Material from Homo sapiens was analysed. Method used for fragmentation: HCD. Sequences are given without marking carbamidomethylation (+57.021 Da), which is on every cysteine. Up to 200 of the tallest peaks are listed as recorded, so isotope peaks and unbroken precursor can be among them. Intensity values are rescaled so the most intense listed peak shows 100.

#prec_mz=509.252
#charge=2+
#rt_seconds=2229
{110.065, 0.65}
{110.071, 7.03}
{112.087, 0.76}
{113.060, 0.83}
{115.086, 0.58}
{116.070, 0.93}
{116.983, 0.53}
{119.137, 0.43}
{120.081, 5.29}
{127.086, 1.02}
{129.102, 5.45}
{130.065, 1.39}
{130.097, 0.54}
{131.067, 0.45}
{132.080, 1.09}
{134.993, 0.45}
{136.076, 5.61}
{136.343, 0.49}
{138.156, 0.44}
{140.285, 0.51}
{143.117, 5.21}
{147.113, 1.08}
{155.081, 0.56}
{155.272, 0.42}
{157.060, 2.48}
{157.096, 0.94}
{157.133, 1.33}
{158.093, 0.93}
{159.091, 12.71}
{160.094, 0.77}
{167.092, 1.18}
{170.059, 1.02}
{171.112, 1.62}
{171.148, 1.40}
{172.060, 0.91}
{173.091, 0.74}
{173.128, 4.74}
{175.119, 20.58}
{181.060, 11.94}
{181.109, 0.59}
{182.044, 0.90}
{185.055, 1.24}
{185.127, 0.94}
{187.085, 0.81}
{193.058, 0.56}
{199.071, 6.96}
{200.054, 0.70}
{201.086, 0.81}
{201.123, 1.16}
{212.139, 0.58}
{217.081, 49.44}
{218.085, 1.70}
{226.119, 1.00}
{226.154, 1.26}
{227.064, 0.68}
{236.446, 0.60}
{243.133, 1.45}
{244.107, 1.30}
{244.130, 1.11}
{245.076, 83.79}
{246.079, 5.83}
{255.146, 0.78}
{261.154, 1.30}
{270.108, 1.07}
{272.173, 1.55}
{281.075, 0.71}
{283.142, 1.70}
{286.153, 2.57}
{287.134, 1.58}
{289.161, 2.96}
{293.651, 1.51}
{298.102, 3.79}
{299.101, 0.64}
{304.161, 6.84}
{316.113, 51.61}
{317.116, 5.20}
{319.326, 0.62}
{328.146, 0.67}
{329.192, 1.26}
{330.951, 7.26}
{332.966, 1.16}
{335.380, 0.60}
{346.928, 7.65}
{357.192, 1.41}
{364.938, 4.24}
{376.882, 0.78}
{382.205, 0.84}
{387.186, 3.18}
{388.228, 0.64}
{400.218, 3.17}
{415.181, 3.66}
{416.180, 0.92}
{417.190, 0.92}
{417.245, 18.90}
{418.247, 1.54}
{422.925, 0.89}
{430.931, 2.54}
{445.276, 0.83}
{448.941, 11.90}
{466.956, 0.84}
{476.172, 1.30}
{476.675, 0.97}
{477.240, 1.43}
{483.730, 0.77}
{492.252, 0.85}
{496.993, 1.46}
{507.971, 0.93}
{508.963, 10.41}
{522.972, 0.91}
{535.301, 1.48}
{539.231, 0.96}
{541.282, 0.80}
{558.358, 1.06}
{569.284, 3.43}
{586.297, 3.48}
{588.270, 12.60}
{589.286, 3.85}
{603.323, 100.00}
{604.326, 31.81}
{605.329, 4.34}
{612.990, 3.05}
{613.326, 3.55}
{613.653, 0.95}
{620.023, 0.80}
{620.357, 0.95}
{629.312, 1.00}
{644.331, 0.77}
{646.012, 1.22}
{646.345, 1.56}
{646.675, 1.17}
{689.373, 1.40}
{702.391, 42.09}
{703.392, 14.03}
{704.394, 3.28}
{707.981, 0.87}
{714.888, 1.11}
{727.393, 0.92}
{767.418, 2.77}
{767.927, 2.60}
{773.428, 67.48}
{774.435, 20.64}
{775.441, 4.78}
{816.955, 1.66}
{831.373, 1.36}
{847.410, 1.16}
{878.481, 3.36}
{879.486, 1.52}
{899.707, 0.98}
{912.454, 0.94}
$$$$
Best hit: DEAVWLER
Probability: 0.99
PTMs: none
Elemental formula: C45H68N12O15
Calculated monoisotopic mass: 1016.4927 Da
Share of listed intensity explained: 73%
Measured neutral mass: 1016.489 Da
Labelled peaks: 112.087 [Imm-R-NH3] | 143.117 [internal-AV-CO] | 158.093 [y1-NH3] | 159.091 [Imm-W] | 160.094 [Imm-W+i] | 171.112 [internal-AV] | 173.091 [internal-EA-CO] | 175.119 [y1] | 201.086 [internal-EA] | 217.081 [a2] | 218.085 [a2+i] | 227.064 [b2-H2O] | 243.133 [internal-LE] | 245.076 [b2] | 246.079 [b2+i] | 286.153 [y2-H2O] | 287.134 [y2-NH3] | 293.651 [y4-NH3²⁺] | 298.102 [b3-H2O] | 304.161 [y2] | 316.113 [b3] | 317.116 [b3+i] | 357.192 [internal-AVW] | 387.186 [a4] | 400.218 [y3-NH3] | 415.181 [b4] | 416.180 [b4+i] | 417.245 [y3] | 418.247 [y3+i] | 586.297 [y4-NH3] | 603.323 [y4] | 604.326 [y4+i] | 605.329 [y4+2i] | 702.391 [y5] | 703.392 [y5+i] | 704.394 [y5+2i] | 773.428 [y6] | 774.435 [y6+i] | 775.441 [y6+2i]